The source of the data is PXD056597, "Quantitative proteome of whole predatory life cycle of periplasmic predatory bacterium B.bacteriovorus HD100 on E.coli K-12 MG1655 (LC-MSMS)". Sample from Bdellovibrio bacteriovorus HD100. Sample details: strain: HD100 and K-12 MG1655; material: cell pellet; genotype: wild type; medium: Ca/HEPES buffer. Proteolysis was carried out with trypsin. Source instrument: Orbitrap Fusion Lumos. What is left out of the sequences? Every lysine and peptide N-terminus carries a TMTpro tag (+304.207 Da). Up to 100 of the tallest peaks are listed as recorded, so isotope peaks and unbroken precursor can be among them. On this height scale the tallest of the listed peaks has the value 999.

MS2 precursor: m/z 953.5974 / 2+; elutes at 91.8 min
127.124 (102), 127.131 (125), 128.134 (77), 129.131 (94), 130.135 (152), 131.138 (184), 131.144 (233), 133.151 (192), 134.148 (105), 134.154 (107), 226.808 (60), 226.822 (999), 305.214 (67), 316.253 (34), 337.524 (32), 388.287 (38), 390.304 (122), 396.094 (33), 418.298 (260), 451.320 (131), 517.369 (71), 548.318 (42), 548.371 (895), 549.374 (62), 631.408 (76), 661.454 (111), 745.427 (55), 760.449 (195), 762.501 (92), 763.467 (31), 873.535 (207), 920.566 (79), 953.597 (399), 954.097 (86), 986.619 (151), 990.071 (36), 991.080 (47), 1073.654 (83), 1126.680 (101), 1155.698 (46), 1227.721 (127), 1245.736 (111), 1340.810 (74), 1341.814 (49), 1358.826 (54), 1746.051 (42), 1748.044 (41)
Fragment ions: y_1 at 451.320 | y_2 at 548.371 | y_3 at 661.454 | y_4 at 762.501 | y_6 at 920.566 | b_1 at 418.298 | b_2 at 517.369 | b_3 at 631.408 | b_4 at 760.449 | b_5 at 873.535 | b_6 at 986.619 | b_7 at 1073.654 | b_9 at 1245.736 | b_10 at 1358.826 | b_8-H2O at 1126.680 | b_9-H2O at 1227.721 | b_10-H2O at 1340.810 | a_1 at 390.304 | precursor(2+) at 953.597 | whole tag at 305.214 | reporter ion at 127.124 | reporter ion at 127.131 | reporter ion at 128.134 | reporter ion at 129.131 | reporter ion at 130.135 | reporter ion at 131.138 | reporter ion at 131.144 | reporter ion at 133.151 | reporter ion at 134.148 | reporter ion at 134.154 | y_2 isotope at 549.374 | precursor(2+) isotope at 954.097 | b_10-H2O isotope at 1341.814
Proposed peptide: LVNELLSATLPK
Chance of being right: 99%
Molecular formula: C75[13C]14H154N16[15N]4O24
Monoisotopic mass: 1905.1796 Da
Matched intensity: 76%
Cleavages seen: 11 of 11
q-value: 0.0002
From protein: Flp pilus assembly protein TadA (TadA, Q6MRH3)
Organism: Bdellovibrio bacteriovorus
Measured neutral mass: 1905.180 Da